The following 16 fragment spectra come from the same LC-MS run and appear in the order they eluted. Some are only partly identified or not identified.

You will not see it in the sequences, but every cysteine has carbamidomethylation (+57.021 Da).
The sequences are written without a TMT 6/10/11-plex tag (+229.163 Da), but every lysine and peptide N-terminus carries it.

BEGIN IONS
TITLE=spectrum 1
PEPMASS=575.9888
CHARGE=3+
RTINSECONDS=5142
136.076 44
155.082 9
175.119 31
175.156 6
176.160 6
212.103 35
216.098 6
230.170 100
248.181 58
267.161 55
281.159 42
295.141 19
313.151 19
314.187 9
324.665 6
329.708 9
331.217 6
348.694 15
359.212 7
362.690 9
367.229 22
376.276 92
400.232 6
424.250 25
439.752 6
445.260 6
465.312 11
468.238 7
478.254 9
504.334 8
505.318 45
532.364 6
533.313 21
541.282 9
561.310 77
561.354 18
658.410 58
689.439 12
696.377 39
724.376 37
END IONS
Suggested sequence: HGHYPNTIAEK with an M+1 precursor (confidence 0.99)
Peaks accounted for: [(136.076, "immonium Y"), (212.103, "internal-PN"), (216.098, "internal-NT"), (230.170, "tag ion"), (281.159, "b3^2+"), (295.141, "internal-PNT-H2O"), (313.151, "internal-PNT"), (362.690, "b4^2+"), (367.229, "b1"), (376.276, "y1"), (424.250, "b2"), (468.238, "b6^2+"), (505.318, "y2"), (533.313, "a3"), (561.310, "b3"), (689.439, "y4"), (696.377, "a4"), (724.376, "b4")]

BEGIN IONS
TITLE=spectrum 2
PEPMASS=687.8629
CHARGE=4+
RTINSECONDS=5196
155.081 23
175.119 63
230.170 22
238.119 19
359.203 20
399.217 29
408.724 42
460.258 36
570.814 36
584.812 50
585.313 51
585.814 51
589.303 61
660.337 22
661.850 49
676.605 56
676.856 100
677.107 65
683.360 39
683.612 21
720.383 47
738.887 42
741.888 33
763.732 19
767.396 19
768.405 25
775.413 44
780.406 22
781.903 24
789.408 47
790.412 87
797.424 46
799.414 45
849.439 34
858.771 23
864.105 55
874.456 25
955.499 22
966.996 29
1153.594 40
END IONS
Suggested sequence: TEEARPSPAPGPGTPTGTPTRTPSR with an M+1 precursor (confidence 0.99)
Peaks accounted for: [(155.081, "internal-PG"), (175.119, "y1"), (230.170, "tag ion"), (359.203, "y3"), (399.217, "y7-NH3^2+"), (408.724, "b5^2+"), (460.258, "b2"), (584.812, "b9^2+"), (585.313, "b9^2+ isotope"), (585.814, "y11^2+"), (589.303, "b3"), (660.337, "b4"), (661.850, "b11^2+"), (683.360, "precursor-NH3^4+"), (683.612, "precursor-NH3^4+ isotope"), (720.383, "y22^3+"), (738.887, "b13^2+"), (741.888, "y15^2+"), (780.406, "b14-H2O^2+"), (781.903, "y16-NH3^2+"), (789.408, "b14^2+"), (790.412, "y16^2+"), (797.424, "y7-NH3"), (799.414, "b5-NH3"), (874.456, "y18^2+"), (955.499, "y9-NH3"), (1153.594, "y11-NH3")]

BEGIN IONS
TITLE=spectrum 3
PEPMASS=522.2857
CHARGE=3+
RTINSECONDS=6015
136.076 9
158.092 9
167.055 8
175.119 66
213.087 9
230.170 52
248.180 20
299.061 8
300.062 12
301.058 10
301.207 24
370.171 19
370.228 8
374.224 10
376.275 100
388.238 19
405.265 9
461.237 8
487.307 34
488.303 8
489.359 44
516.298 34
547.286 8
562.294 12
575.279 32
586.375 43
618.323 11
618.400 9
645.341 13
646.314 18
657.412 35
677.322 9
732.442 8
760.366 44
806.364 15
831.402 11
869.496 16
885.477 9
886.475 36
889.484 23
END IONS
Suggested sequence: ASQEDANEIK with an M+2 precursor (confidence 0.99)
Peaks accounted for: [(230.170, "tag ion"), (301.207, "b1"), (370.228, "b2-H2O"), (376.275, "y1"), (388.238, "b2"), (488.303, "a3"), (489.359, "y2"), (516.298, "b3"), (618.400, "y3"), (645.341, "b4"), (732.442, "y4"), (760.366, "b5"), (831.402, "b6")]

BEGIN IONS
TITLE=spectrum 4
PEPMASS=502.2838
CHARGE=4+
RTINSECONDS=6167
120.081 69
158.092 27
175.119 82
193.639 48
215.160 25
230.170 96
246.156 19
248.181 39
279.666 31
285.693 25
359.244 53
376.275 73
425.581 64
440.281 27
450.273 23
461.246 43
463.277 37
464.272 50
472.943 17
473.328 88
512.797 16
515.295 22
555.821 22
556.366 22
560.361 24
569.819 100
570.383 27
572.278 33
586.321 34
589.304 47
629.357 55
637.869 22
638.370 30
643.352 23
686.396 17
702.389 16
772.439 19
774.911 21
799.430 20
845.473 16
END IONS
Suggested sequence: RAPYARPNFLQNTAR with an M+2 precursor (confidence 0.90)
Peaks accounted for: [(120.081, "immonium F"), (158.092, "y1-NH3"), (175.119, "y1"), (193.639, "b1^2+"), (230.170, "tag ion"), (246.156, "y2"), (440.281, "b2-NH3"), (461.246, "y4"), (464.272, "b6-NH3^2+"), (512.797, "b7-NH3^2+"), (515.295, "b11^3+"), (569.819, "b8-NH3^2+"), (572.278, "y5-NH3"), (589.304, "y5"), (643.352, "b9-NH3^2+"), (702.389, "y6"), (772.439, "b11^2+")]

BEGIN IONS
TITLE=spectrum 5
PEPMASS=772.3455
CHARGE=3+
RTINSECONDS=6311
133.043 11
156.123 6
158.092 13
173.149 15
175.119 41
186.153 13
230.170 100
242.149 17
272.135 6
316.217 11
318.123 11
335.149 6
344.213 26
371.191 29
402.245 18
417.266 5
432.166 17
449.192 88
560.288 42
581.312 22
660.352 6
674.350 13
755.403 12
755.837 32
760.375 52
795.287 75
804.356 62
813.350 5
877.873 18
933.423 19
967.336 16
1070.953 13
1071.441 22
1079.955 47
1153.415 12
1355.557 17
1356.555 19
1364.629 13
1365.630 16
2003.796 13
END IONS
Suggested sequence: NTDEDKWGDACDNCR with an M+1 precursor (confidence 0.99)
Peaks accounted for: [(133.043, "immonium C(cam)"), (158.092, "y1-NH3"), (175.119, "y1"), (230.170, "tag ion"), (316.217, "a1"), (318.123, "y2-NH3"), (335.149, "y2"), (344.213, "b1"), (417.266, "a2"), (432.166, "y3-NH3"), (449.192, "y3"), (560.288, "b3"), (581.312, "b6^2+"), (674.350, "b7^2+"), (755.837, "y10^2+"), (760.375, "b9^2+"), (795.287, "y6"), (804.356, "b5"), (813.350, "y11^2+"), (877.873, "y12^2+"), (933.423, "b12^2+"), (967.336, "y8"), (1153.415, "y9")]

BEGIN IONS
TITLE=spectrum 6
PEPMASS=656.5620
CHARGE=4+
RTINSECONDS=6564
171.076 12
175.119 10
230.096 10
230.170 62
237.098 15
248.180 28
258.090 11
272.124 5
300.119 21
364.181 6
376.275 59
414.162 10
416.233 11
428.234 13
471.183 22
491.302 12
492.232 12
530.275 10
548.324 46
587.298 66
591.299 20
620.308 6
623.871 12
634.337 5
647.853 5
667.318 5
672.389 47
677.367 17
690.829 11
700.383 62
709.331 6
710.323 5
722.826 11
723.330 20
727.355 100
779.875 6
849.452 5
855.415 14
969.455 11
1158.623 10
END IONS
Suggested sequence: M(+15.99)DVVGTGQCHNIPCEEGDK with an M+3 precursor (confidence 0.85)
Peaks accounted for: [(230.170, "tag ion"), (376.275, "y1"), (428.234, "b2-CH4SO"), (491.302, "y2"), (492.232, "b2"), (548.324, "y3"), (591.299, "b3"), (677.367, "y4"), (722.826, "b11^2+"), (723.330, "b11^2+ isotope")]

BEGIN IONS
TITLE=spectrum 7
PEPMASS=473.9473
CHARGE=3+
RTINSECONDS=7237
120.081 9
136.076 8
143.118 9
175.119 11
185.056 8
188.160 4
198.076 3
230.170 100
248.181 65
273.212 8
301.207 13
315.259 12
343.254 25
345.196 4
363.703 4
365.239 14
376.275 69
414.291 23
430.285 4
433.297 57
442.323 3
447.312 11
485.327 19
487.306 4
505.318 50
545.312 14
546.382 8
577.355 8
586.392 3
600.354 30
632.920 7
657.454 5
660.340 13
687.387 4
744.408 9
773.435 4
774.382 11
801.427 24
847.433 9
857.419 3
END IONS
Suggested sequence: ALADSGGIEK with an M+1 precursor (confidence 0.99)
Peaks accounted for: [(230.170, "tag ion"), (273.212, "a1"), (301.207, "b1"), (376.275, "y1"), (414.291, "b2"), (485.327, "b3"), (487.306, "y2-H2O"), (505.318, "y2"), (600.354, "b4"), (687.387, "b5"), (744.408, "b6"), (773.435, "a7"), (801.427, "b7")]

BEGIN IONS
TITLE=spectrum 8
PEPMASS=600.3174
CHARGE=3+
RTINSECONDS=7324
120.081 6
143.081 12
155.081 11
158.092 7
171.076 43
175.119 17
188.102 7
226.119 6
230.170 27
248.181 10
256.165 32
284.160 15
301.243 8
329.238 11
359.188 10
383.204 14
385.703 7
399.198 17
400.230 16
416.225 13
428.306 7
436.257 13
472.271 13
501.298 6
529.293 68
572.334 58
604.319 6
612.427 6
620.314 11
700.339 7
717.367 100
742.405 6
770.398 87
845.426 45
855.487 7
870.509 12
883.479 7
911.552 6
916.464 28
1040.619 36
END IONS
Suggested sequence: GANGAP(+15.99)GIAGAP(+15.99)GFPGAR (confidence 0.35); GANGAP(+15.99)GIAGAPGFP(+15.99)GAR (confidence 0.35)
The site of the modification is ambiguous.
Peaks accounted for, taking the likeliest candidate: [(120.081, "immonium F"), (143.081, "internal-P(+15.99)G-CO"), (155.081, "internal-PG"), (158.092, "y1-NH3"), (171.076, "internal-P(+15.99)G"), (175.119, "y1"), (226.119, "internal-PGA"), (230.170, "tag ion"), (284.160, "internal-P(+15.99)GI"), (359.188, "y7^2+"), (383.204, "y4-NH3"), (400.230, "y4"), (472.271, "b3"), (501.298, "a4"), (529.293, "b4"), (604.319, "y6"), (700.339, "y7-NH3"), (717.367, "y7"), (742.405, "a7"), (770.398, "b7"), (845.426, "y9"), (855.487, "a8"), (883.479, "b8"), (916.464, "y10")]

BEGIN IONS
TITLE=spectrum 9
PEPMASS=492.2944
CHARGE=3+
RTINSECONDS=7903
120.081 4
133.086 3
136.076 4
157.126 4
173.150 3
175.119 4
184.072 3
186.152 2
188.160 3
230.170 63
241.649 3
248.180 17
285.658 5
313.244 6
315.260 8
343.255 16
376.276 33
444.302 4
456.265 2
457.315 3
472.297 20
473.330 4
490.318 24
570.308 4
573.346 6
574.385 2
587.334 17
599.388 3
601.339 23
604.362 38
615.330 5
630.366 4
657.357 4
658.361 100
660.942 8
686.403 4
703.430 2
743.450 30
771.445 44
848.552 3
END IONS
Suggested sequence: LEEGLVNNK with an M+1 precursor (confidence 0.99)
Peaks accounted for: [(230.170, "tag ion"), (315.260, "a1"), (343.255, "b1"), (376.276, "y1"), (444.302, "a2"), (472.297, "b2"), (490.318, "y2"), (573.346, "a3"), (587.334, "y3-NH3"), (601.339, "b3"), (604.362, "y3"), (630.366, "a4"), (658.361, "b4"), (686.403, "y4-NH3"), (703.430, "y4"), (743.450, "a5"), (771.445, "b5")]

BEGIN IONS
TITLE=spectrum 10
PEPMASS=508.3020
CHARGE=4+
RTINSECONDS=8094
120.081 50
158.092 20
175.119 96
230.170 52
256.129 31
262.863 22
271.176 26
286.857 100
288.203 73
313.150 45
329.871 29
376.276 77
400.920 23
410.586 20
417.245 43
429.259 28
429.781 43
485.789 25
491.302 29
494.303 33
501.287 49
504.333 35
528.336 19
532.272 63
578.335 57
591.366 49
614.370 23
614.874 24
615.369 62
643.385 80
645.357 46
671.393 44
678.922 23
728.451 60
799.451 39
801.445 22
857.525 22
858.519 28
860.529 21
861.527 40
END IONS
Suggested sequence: RKDEIQGVIDEIR with an M+1 precursor (confidence 0.99)
Peaks accounted for: [(158.092, "y1-NH3"), (175.119, "y1"), (230.170, "tag ion"), (271.176, "y2-NH3"), (286.857, "b3^3+"), (288.203, "y2"), (329.871, "b4^3+"), (417.245, "y3"), (429.259, "b7^3+"), (429.781, "b3^2+"), (485.789, "b4-NH3^2+"), (494.303, "b4^2+"), (532.272, "y4"), (614.874, "b6^2+"), (643.385, "b7^2+"), (645.357, "y5"), (801.445, "y7")]

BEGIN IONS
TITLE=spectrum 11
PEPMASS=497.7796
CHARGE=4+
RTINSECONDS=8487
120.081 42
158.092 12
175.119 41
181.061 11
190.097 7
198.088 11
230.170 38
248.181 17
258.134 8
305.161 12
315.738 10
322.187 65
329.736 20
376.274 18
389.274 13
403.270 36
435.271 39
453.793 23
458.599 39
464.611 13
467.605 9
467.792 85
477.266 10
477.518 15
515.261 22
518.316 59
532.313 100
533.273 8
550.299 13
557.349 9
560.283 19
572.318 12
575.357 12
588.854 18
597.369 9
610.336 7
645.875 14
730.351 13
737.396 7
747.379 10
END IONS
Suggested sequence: AKFEELNM(+15.99)DLFR with an M+1 precursor (confidence 0.90)
Peaks accounted for: [(120.081, "immonium F"), (158.092, "y1-NH3"), (175.119, "y1"), (230.170, "tag ion"), (305.161, "y2-NH3"), (322.187, "y2"), (329.736, "b2^2+"), (403.270, "b3^2+"), (435.271, "y3"), (467.792, "b4^2+"), (532.313, "b5^2+"), (533.273, "y4-NH3"), (550.299, "y4"), (588.854, "b6^2+"), (645.875, "b7^2+"), (747.379, "y6-CH4SO")]

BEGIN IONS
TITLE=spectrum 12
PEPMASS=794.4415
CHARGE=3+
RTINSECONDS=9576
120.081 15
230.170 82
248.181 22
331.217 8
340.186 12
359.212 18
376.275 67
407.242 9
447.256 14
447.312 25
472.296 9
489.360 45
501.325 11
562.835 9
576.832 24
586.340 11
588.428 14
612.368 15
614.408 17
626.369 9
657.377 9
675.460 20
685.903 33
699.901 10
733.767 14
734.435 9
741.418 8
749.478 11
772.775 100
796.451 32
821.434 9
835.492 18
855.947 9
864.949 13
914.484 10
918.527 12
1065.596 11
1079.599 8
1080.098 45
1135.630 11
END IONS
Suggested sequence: ELNARPLEVFM(+15.99)CSVLK with an M+1 precursor (confidence 0.99)
Peaks accounted for: [(120.081, "immonium F"), (230.170, "tag ion"), (331.217, "a1"), (340.186, "internal-PLE"), (359.212, "b1"), (376.275, "y1"), (407.242, "b5^2+"), (447.256, "b6-NH3^2+"), (472.296, "b2"), (489.360, "y2"), (576.832, "b8^2+"), (586.340, "b3"), (588.428, "y3"), (626.369, "b9^2+"), (657.377, "b4"), (675.460, "y4"), (699.901, "b10^2+"), (772.775, "precursor-CH4SO^3+"), (796.451, "b5-NH3"), (835.492, "y5"), (918.527, "y6-CH4SO"), (1065.596, "y7-CH4SO"), (1135.630, "b8-NH3")]

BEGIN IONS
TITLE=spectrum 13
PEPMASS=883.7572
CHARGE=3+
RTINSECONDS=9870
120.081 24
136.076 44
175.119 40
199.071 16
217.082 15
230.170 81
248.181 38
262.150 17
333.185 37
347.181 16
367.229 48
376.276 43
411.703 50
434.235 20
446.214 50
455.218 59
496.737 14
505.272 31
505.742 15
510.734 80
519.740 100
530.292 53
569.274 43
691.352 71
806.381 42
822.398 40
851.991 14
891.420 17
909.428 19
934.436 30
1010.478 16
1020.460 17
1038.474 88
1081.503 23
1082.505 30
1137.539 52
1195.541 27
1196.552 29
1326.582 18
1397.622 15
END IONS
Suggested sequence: HYYESEVLAMNFQDWATASR with an M+2 precursor (confidence 0.99)
Peaks accounted for: [(120.081, "immonium F"), (136.076, "immonium Y"), (175.119, "y1"), (199.071, "internal-ES-H2O"), (217.082, "internal-ES"), (230.170, "tag ion"), (262.150, "y2"), (333.185, "y3"), (347.181, "b3^2+"), (367.229, "b1"), (411.703, "b4^2+"), (434.235, "y4"), (446.214, "b5-H2O^2+"), (455.218, "b5^2+"), (505.272, "y5"), (510.734, "b6-H2O^2+"), (519.740, "b6^2+"), (530.292, "b2"), (569.274, "b7^2+"), (691.352, "y6"), (806.381, "y7"), (822.398, "b4"), (891.420, "b5-H2O"), (909.428, "b5"), (934.436, "y8"), (1010.478, "a6"), (1020.460, "b6-H2O"), (1038.474, "b6"), (1081.503, "y9"), (1082.505, "y9 isotope"), (1137.539, "b7"), (1195.541, "y10"), (1196.552, "y10 isotope"), (1326.582, "y11"), (1397.622, "y12")]

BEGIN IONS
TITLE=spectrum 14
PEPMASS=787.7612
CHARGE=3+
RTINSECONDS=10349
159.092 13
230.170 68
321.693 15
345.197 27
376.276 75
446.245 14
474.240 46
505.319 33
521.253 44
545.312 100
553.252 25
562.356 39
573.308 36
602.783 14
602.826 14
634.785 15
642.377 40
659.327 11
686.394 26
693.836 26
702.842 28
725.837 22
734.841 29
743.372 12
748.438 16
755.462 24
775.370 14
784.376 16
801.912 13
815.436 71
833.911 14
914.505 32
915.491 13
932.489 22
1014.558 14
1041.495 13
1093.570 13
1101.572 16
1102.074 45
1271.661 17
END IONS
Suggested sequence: DEVLEVLEDGRQWWK with an M+1 precursor (confidence 0.99)
Peaks accounted for: [(159.092, "immonium W"), (230.170, "tag ion"), (345.197, "b1"), (376.276, "y1"), (446.245, "a2"), (474.240, "b2"), (545.312, "y6^2+"), (562.356, "y2"), (573.308, "b3"), (602.826, "y7^2+"), (686.394, "b4"), (748.438, "y3"), (815.436, "b5"), (914.505, "b6"), (1271.661, "b9")]

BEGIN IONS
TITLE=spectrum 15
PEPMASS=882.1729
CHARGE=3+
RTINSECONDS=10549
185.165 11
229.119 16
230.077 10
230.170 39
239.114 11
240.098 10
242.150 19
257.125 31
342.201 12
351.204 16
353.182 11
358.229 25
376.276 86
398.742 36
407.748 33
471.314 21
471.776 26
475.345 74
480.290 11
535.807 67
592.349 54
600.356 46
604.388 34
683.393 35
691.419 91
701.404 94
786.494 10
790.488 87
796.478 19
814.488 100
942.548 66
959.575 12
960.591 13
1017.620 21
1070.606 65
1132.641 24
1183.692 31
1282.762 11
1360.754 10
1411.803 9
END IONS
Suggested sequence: QIETLQQLVEVDGGIVSEVK with an M+2 precursor (confidence 0.99)
Peaks accounted for: [(229.119, "internal-VE"), (230.077, "internal-DGG"), (230.170, "tag ion"), (242.150, "internal-LQ"), (257.125, "internal-QQ"), (342.201, "internal-LVE"), (358.229, "b1"), (376.276, "y1"), (471.314, "b2"), (475.345, "y2"), (600.356, "b3"), (604.388, "y3"), (683.393, "b4-H2O"), (691.419, "y4"), (701.404, "b4"), (786.494, "a5"), (790.488, "y5"), (796.478, "b5-H2O"), (814.488, "b5"), (942.548, "b6"), (960.591, "y7"), (1017.620, "y8"), (1070.606, "b7"), (1132.641, "y9"), (1183.692, "b8"), (1282.762, "b9"), (1360.754, "y11"), (1411.803, "b10")]

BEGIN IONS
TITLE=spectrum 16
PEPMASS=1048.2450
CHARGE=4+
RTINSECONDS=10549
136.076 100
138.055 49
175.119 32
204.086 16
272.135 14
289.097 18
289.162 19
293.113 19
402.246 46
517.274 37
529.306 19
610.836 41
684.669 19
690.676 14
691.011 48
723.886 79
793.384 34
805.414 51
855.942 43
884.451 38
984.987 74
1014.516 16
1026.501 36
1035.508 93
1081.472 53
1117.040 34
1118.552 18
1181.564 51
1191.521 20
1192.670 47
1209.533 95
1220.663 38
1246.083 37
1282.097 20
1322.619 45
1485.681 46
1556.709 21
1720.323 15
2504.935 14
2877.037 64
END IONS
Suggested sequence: RSPLTICYPEYTGSNTYEEAAAYIQCQFEDLNR with an M+1 precursor (confidence 0.99)
Peaks accounted for: [(136.076, "immonium Y"), (175.119, "y1"), (272.135, "y2-NH3"), (289.097, "internal-QC"), (289.162, "y2"), (293.113, "internal-EY"), (402.246, "y3"), (517.274, "y4"), (529.306, "b7^2+"), (610.836, "b8^2+"), (723.886, "b10^2+"), (793.384, "y6"), (805.414, "b11^2+"), (855.942, "b12^2+"), (884.451, "b13^2+"), (984.987, "b15^2+"), (1026.501, "b16-H2O^2+"), (1035.508, "b16^2+"), (1081.472, "y8"), (1117.040, "b17^2+"), (1181.564, "b18^2+"), (1191.521, "y9-H2O"), (1192.670, "a8"), (1209.533, "y9"), (1220.663, "b8"), (1246.083, "b19^2+"), (1322.619, "y10"), (1485.681, "y11"), (1556.709, "y12")]

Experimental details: Derived from Homo sapiens. Recorded for this sample: material: lung tissue; clinical group: never-smoker lung adenocarcinoma without EGFR or ALK alteration; extract: tryptic peptides, high-pH reversed-phase fraction, global proteome; fraction: 14. Proteins were subjected to digestion with trypsin. The measurements used Q Exactive as the mass spectrometer and HCD for fragmentation.